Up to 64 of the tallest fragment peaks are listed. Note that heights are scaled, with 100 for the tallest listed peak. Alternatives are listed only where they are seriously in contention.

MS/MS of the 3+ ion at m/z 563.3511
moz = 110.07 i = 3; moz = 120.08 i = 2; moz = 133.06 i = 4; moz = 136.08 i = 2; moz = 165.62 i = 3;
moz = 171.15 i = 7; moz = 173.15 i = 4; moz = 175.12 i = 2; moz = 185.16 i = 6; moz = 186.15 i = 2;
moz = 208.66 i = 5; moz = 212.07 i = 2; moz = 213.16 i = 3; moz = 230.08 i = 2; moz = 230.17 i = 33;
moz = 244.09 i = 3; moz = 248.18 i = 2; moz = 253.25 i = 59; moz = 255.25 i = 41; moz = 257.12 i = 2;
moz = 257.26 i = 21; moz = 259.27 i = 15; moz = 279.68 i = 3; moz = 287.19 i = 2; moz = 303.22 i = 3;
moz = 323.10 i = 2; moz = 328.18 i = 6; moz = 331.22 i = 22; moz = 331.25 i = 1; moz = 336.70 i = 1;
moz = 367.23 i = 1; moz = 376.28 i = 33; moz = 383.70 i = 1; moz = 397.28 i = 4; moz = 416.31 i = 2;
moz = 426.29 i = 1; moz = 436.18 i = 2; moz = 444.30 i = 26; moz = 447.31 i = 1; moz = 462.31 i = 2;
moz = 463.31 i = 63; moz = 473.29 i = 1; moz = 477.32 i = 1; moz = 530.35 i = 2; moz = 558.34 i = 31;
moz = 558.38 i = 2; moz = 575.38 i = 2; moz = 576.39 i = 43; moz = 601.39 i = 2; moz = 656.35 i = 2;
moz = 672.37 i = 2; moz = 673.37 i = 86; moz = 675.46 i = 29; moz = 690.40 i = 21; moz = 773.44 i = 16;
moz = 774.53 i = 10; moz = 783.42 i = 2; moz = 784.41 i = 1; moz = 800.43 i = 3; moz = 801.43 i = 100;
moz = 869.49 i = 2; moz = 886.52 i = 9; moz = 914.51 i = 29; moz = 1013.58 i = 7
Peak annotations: {"y(1)+ +K[+229.1629]": 376.28, "y(2)+ +S": 463.31, "y(3)+ +L": 576.39, "y(4)+ +V": 675.46, "y(5)+ +V": 774.53, "b(1)+ +[+229.1629]-T": 331.22, "b(2)+ +L": 444.30, "b(3)+ +N": 558.34, "b(4)+ +D": 673.37, "b(5)+ +Q": 801.43, "b(6)+ +I": 914.51, "b(7)+ +V": 1013.58, "y(3)-H2O+": 558.38, "b(2)-H2O+": 426.29, "b(4)-NH3+": 656.35, "b(5)-H2O+": 783.42, "b(5)-NH3+": 784.41, "a(1)+": 303.22, "a(2)+": 416.31, "a(3)+": 530.35, "a(5)+": 773.44, "a(6)+": 886.52, "internal IV-CO": 185.16, "internal IV": 213.16, "internal ND": 230.08, "internal DQ": 244.09, "cleaved tag": 230.17}
Potential peptides:
#1 [+229.1629]-TLNDQIVVLSK[+229.1629] (high)
Mods: a TMT 6/10/11-plex tag on the N-terminus and a TMT 6/10/11-plex tag on K11 | Molecular formula: C70[13C]8H136N16[15N]2O22 | Cleavages seen: 10 of 10 | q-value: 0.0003 | Protein's organism: Pisum sativum | Neutral mass: 1687.031 Da | Order taken from the database: none

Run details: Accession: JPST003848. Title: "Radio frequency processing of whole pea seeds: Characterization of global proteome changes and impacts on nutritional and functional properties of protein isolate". The sample material stems from Lathyrus oleraceus subsp. oleraceus. Sample details: material: seed protein isolate. Protease for the digest: trypsin. Run on Q Exactive.